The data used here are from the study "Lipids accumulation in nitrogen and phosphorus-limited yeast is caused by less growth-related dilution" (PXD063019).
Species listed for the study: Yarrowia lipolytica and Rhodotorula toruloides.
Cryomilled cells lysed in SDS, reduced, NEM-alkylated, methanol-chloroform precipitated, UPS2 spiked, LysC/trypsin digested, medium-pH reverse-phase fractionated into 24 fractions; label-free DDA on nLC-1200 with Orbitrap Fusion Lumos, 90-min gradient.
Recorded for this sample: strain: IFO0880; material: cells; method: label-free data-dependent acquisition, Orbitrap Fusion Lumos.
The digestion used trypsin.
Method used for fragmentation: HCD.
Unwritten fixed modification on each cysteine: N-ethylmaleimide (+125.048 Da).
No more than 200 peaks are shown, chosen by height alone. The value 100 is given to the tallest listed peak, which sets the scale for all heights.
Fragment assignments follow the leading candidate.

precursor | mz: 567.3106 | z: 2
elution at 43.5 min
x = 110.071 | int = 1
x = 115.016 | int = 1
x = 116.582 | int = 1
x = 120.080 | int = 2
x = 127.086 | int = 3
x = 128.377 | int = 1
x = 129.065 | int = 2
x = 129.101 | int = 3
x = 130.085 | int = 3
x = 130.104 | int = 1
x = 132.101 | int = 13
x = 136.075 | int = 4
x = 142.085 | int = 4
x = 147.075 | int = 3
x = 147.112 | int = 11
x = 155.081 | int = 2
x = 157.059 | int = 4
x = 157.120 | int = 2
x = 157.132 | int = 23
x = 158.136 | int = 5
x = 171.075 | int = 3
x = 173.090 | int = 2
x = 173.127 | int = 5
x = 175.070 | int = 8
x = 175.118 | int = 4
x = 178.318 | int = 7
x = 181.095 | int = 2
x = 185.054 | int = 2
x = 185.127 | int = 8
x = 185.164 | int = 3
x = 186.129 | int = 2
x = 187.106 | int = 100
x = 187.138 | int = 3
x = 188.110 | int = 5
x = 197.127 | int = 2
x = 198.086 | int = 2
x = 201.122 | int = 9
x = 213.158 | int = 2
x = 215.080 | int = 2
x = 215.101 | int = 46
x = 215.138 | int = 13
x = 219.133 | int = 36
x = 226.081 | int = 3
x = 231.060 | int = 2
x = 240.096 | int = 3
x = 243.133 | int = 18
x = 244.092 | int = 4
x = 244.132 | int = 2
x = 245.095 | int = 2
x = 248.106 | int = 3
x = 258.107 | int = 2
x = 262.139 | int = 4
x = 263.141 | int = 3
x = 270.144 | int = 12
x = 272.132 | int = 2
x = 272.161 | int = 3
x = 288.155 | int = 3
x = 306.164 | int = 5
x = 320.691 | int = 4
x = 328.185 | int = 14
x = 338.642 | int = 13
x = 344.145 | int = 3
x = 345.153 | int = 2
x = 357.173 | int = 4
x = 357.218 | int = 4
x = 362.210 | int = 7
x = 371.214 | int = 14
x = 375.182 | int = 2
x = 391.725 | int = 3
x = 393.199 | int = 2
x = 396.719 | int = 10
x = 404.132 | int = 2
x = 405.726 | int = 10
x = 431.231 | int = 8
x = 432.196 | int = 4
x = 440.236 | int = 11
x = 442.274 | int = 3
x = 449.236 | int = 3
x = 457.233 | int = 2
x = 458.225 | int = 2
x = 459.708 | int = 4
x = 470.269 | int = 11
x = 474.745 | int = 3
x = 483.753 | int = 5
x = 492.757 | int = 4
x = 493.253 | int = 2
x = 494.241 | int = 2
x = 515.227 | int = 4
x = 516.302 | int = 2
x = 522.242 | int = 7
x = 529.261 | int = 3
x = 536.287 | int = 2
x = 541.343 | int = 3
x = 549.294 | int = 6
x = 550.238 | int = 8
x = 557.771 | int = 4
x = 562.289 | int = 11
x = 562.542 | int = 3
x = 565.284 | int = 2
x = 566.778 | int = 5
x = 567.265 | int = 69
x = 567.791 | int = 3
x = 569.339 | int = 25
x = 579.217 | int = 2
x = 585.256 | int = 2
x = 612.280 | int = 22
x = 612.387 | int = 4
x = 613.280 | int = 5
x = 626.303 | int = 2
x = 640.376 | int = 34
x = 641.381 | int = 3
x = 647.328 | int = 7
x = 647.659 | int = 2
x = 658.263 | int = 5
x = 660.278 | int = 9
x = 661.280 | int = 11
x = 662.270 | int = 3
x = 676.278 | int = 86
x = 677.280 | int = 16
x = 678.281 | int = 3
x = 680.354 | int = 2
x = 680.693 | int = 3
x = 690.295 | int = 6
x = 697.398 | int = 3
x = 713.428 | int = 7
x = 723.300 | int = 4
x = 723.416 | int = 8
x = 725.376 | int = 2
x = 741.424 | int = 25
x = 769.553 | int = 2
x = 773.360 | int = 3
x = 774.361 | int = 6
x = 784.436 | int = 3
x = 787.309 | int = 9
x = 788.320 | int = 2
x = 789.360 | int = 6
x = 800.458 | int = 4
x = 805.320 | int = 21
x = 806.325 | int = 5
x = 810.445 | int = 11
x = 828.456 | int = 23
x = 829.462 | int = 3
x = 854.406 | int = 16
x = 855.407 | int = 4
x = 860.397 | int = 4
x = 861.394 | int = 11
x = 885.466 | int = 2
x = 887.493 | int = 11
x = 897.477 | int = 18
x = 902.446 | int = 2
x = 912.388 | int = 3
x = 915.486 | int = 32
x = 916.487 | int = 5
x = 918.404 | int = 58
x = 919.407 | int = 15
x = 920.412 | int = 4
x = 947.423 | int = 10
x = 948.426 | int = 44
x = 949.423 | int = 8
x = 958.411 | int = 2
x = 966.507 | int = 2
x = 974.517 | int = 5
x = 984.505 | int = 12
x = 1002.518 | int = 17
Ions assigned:
| m/z | ion |
|---|---|
| 132.101 | y1 |
| 219.133 | y2 |
| 306.164 | y3 |
| 393.199 | y4 |
| 494.241 | y5 |
| 565.284 | y6 |
| 272.132 | b2 |
| 470.269 | b4 |
| 569.339 | b5 |
| 640.376 | b6 |
| 320.691 | b6²⁺ |
| 741.424 | b7 |
| 371.214 | b7²⁺ |
| 828.456 | b8 |
| 915.486 | b9 |
| 1002.518 | b10 |
| 201.122 | y2-H2O |
| 288.155 | y3-H2O |
| 375.182 | y4-H2O |
| 723.416 | b7-H2O |
| 362.210 | b7-H2O²⁺ |
| 810.445 | b8-H2O |
| 405.726 | b8-H2O²⁺ |
| 897.477 | b9-H2O |
| 449.236 | b9-H2O²⁺ |
| 984.505 | b10-H2O |
| 492.757 | b10-H2O²⁺ |
| 442.274 | a4 |
| 541.343 | a5 |
| 713.428 | a7 |
| 800.458 | a8 |
| 887.493 | a9 |
| 974.517 | a10 |
| 272.161 | internal VAT |
| 641.381 | b6+i |
| 829.462 | b8+i |
| 916.487 | b9+i |
Peptide call: DRVVVATSSSL (secure)
Modified residues: none
Error: -1.9 ppm
Bonds covered: 8 of 10
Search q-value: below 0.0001
Specificity: one end was not made by the enzyme
Order not shown by the fragments: D1-R2